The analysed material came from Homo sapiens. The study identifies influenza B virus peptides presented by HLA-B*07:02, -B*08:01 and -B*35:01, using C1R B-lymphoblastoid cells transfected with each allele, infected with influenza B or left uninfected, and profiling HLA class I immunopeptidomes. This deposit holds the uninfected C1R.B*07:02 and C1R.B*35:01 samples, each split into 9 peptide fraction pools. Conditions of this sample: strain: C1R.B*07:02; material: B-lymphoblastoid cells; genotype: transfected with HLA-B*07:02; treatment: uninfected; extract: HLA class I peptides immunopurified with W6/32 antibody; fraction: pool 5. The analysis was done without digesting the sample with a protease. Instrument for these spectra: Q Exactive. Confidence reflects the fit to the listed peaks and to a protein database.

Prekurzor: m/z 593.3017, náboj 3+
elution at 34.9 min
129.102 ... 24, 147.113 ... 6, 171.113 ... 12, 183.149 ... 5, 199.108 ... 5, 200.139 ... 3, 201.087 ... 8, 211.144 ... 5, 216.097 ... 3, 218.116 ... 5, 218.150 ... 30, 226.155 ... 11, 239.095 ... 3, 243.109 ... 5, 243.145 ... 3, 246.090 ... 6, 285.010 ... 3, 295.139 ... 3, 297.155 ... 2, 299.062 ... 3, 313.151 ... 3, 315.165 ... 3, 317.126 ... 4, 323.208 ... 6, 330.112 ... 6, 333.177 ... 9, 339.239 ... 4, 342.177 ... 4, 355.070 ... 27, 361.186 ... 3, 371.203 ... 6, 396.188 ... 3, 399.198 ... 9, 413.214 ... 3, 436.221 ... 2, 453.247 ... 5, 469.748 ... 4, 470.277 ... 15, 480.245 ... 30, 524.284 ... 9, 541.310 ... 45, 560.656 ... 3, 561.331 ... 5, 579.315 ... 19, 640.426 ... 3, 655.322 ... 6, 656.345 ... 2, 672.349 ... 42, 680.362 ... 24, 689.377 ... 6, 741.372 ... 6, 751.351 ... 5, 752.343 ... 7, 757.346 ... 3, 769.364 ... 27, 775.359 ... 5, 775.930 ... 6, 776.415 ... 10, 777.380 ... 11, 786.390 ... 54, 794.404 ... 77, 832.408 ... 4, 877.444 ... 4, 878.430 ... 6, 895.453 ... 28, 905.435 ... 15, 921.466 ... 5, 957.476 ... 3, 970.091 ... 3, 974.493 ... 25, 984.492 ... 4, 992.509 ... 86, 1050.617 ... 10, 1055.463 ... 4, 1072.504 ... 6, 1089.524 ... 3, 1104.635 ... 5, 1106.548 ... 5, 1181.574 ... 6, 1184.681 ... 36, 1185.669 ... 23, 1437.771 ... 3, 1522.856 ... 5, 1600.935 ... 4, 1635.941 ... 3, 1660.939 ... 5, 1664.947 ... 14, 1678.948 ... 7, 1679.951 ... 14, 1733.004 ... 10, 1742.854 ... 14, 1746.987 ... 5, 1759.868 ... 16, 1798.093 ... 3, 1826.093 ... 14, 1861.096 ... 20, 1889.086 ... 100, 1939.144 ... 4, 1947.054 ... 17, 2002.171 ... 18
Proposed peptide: KNQVAMNPTNTVFDAK
ID confidence: 0.99
Close rivals: none
Modified residues: none; Elemental formula: C76H124N22O25S; Calculated monoisotopic mass: 1776.8829 Da; Backbone bonds with an ion: 14 of 15; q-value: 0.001; Protein match: Heat shock cognate 71 kDa protein (HSPA8, P11142); Location: 56-71; Protein's organism: Homo sapiens; Residues the ladder does not order: K1-N2
Peak labels: 129.102 = y1-H2O | 147.113 = y1 | 171.113 = internal-VA | 199.108 = internal-PT | 200.139 = y2-H2O | 216.097 = internal-TN | 218.150 = y2 | 243.109 = internal-NQ | 243.145 = b2 | 246.090 = internal-MN | 295.139 = internal-NPT-H2O | 313.151 = internal-NPT | 315.165 = y3-H2O | 317.126 = internal-AMN | 333.177 = y3 | 342.177 = internal-NQV | 371.203 = b3 | 413.214 = internal-NQVA | 453.247 = b4-NH3 | 470.277 = b4 | 480.245 = y4 | 524.284 = b5-NH3 | 541.310 = b5 | 579.315 = y5 | 655.322 = b6-NH3 | 672.349 = b6 | 680.362 = y6 | 769.364 = b7-NH3 | 777.380 = y7-NH3 | 786.390 = b7 | 794.404 = y7 | 877.444 = y8-H2O | 878.430 = y8-NH3 | 895.453 = y8 | 974.493 = y9-H2O | 984.492 = b9 | 992.509 = y9 | 1089.524 = y10-NH3 | 1106.548 = y10 | 1181.574 = b11-H2O